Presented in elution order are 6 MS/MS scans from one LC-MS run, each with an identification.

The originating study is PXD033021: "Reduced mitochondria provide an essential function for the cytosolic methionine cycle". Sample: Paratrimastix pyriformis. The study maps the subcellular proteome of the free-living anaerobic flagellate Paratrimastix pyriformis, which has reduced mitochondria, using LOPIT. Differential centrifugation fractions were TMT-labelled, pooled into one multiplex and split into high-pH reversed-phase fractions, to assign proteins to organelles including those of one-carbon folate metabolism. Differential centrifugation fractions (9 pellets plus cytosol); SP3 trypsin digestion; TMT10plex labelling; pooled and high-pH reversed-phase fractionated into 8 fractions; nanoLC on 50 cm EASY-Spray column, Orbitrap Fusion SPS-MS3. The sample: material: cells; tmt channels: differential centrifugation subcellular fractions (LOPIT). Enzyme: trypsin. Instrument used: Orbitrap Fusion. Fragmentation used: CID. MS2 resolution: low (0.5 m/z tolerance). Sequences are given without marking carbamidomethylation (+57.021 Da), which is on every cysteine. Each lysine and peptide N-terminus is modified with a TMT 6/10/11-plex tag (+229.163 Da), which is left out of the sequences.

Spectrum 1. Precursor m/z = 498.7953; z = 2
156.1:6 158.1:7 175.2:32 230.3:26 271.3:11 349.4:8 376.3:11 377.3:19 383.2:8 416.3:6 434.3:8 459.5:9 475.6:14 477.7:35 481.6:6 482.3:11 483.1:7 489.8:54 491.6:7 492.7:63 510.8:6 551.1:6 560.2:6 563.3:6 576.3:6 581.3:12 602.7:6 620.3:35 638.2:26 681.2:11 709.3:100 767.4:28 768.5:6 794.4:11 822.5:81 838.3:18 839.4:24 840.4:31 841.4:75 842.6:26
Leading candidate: FGFGALR
Probability correct: 99%
Order not shown by the fragments: none
Peak identities: [(175.2, "y1"), (620.3, "y6"), (377.3, "b1"), (434.3, "b2"), (581.3, "b3"), (638.2, "b4"), (709.3, "b5"), (822.5, "b6"), (158.1, "y1-NH3"), (794.4, "a6"), (489.8, "prec-H2O^2")]

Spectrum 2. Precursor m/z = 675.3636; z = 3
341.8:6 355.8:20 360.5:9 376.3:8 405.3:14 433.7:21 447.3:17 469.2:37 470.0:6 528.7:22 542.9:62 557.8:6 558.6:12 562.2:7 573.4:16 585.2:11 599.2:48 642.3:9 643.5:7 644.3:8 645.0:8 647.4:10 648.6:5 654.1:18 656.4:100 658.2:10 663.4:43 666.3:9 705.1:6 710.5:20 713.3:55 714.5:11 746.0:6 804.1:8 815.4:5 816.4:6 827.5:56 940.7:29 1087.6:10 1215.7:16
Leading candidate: EVDHVGAFLNPVVNER
Probability correct: 99%
Order not shown by the fragments: E1-D3, N14-R16
Peak identities: [(713.3, "y6"), (827.5, "y7"), (940.7, "y8"), (1087.6, "y9"), (1215.7, "y11"), (658.2, "y12^2"), (573.4, "b3"), (710.5, "b4"), (355.8, "b4^2"), (405.3, "b5^2"), (433.7, "b6^2"), (469.2, "b7^2"), (542.9, "b8^2"), (599.2, "b9^2"), (656.4, "b10^2"), (705.1, "b11^2"), (804.1, "b13^2"), (647.4, "b10-H2O^2"), (714.5, "y6+i")]

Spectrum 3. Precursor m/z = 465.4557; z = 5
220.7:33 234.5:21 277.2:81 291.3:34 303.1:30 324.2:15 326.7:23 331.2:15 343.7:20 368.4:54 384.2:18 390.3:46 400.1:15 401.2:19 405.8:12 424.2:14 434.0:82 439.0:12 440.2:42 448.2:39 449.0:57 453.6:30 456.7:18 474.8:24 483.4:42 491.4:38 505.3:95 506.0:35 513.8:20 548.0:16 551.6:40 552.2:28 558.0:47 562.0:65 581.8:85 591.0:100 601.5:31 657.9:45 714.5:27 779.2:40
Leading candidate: THLADEILVHWPELHQR
Probability correct: 99%
Order not shown by the fragments: W11-P12, E13-L14, Q16-R17
Peak identities: [(303.1, "y2"), (440.2, "y3"), (220.7, "y3^2"), (483.4, "y7^2"), (551.6, "y8^2"), (368.4, "y8^3"), (601.5, "y9^2"), (401.2, "y9^3"), (657.9, "y10^2"), (439.0, "y10^3"), (714.5, "y11^2"), (581.8, "y14^3"), (331.2, "b1"), (234.5, "b2^2"), (291.3, "b3^2"), (326.7, "b4^2"), (384.2, "b5^2"), (449.0, "b6^2"), (505.3, "b7^2"), (562.0, "b8^2"), (453.6, "b10^3"), (548.0, "b12^3"), (779.2, "y6 or y12^2")]

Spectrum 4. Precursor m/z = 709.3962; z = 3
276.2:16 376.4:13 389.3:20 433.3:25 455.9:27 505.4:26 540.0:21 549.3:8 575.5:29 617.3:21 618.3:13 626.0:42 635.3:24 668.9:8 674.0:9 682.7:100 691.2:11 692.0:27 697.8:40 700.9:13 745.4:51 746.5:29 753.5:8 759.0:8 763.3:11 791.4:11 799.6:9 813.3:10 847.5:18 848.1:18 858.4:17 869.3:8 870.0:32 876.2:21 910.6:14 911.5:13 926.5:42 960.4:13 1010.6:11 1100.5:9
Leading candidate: QEYLFVSATIQDIITR
Probability correct: 90%
Order not shown by the fragments: Q1-L4, V6-T9, T15-R16
Peak identities: [(276.2, "y2"), (389.3, "y3"), (617.3, "y5"), (745.4, "y6"), (858.4, "y7"), (682.7, "y12^2"), (763.3, "b4"), (910.6, "b5"), (635.3, "b9^2"), (813.3, "b12^2"), (869.3, "b13^2"), (876.2, "y15-H2O^2"), (575.5, "b8-H2O^2"), (626.0, "b9-H2O^2"), (746.5, "y6+i")]

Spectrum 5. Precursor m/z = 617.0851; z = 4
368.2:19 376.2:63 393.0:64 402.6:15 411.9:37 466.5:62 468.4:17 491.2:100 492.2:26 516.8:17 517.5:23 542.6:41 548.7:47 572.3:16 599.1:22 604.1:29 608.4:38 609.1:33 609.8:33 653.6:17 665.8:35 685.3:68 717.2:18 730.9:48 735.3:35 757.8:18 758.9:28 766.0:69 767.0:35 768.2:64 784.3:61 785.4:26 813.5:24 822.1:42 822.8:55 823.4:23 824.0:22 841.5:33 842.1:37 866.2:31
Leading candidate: GLVDAVFTNAIEALSDEDK
Probability correct: 99%
Order not shown by the fragments: G1-A5, N9-A10, D16-E17
Peak identities: [(376.2, "y1"), (491.2, "y2"), (735.3, "y4"), (368.2, "y4^2"), (468.4, "y6^2"), (768.2, "y12^2"), (841.5, "y13^2"), (685.3, "b5"), (784.3, "b6"), (516.8, "b8^2"), (609.8, "b10^2"), (665.8, "b11^2"), (730.9, "b12^2"), (766.0, "b13^2"), (822.8, "b14^2"), (866.2, "b15^2"), (758.9, "y12-H2O^2"), (813.5, "b14-H2O^2"), (492.2, "y2+i"), (785.4, "b6+i")]

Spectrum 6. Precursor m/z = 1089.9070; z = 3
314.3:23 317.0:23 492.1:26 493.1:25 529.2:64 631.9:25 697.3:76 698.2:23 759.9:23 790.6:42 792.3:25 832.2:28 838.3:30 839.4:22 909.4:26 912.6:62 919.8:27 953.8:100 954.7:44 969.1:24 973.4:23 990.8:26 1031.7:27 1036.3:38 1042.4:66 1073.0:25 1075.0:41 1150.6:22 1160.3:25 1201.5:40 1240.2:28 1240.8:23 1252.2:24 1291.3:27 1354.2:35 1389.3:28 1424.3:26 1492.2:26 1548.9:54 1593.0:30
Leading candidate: SLVPLVDPTQIVVGGWDINNMNLADAMR
Probability correct: 90%
Order not shown by the fragments: L2-V3, P4-D7, P8-V12, V13-D17, I18-M21, N22-A24, D25-R28
Peak identities: [(492.1, "y4"), (790.6, "y7"), (631.9, "y11^2"), (317.0, "b1"), (529.2, "b3"), (953.8, "b7"), (1492.2, "b12"), (954.7, "b7+i")]